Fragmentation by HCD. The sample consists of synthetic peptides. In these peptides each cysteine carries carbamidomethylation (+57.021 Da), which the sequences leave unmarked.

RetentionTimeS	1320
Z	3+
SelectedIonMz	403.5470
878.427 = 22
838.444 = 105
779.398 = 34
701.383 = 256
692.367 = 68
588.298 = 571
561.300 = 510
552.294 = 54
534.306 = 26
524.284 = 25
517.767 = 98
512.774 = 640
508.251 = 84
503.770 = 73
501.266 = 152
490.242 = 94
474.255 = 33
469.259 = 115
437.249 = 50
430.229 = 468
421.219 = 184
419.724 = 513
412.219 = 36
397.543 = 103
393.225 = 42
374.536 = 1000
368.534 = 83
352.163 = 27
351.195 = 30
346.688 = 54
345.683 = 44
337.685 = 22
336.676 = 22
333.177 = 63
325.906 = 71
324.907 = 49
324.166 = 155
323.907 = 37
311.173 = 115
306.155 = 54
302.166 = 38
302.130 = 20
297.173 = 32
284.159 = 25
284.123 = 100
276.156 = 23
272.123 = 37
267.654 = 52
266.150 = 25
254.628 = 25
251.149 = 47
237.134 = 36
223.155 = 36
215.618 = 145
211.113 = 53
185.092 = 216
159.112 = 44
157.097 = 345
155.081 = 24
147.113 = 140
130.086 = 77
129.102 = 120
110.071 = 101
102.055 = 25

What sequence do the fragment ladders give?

With a charge of 3+, the precursor at m/z 403.5470 amounts to 1207.619 Da as a neutral molecule.

y series | from C-terminus | start H2O + H+ (19.018):
y1 147.113: +128.095 = K
y2 276.156: +129.043 = E
y3 333.177: +57.021 = G
y4 430.229: +97.052 = P
y5 501.266: +71.037 = A
y6 588.298: +87.032 = S
y7 701.383: +113.085 = L/I
y8 838.444: +137.061 = H
How far from the last y ion to MH+? 370.18 = a gap, not read here

b ions read from the N-terminal end; the starting point is a proton (1.007):
b2 185.092: +184.085 = a mass that would fit P + S
b3 272.123: +87.031 = S
b5 508.251: +236.128 = a mass that would fit H + V
b(n) 779.398: +271.147 = a mass that would fit D + R

Joining the ladders at b 272.123 and y 838.444: 99.07 = V

Partial sequence: {184.085}SVHLSAPGEK. L = Leu or Ile.

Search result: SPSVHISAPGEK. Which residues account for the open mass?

The gap of 184.085 is SP, calculated 184.085.
Whole peptide: calculated 1207.620 Da, measured 1207.619.

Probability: 99%
Peak identities:
immonium E: 102.055
immonium H: 110.071
y1-H2O: 129.102
y1-NH3: 130.086
y1: 147.113
int PG: 155.081
a2: 157.097
b2: 185.092
y4++: 215.618
int HI-CO: 223.155
int VH: 237.134
int HI: 251.149
b5++: 254.628
int PSV-H2O: 266.150
b3: 272.123
y2: 276.156
int PGE: 284.123
int PSV: 284.159
b6-H2O++: 302.166
int SVH-H2O: 306.155
b6++: 311.173
int SVH: 324.166
y3: 333.177
b7-H2O++: 345.683
y7++: 351.195
y11+++: 374.536
parent-H2O+++: 397.543
y4-H2O: 412.219
y8++: 419.724
int PSVH: 421.219
y4: 430.229
int SVHI: 437.249
y9++: 469.259
b5-H2O: 490.242
y5: 501.266
y10-H2O++: 503.770
b5: 508.251
y10++: 512.774
int PSVHI: 534.306
y11-H2O++: 552.294
y11++: 561.300
y6: 588.298
y7: 701.383
b8: 779.398
y8: 838.444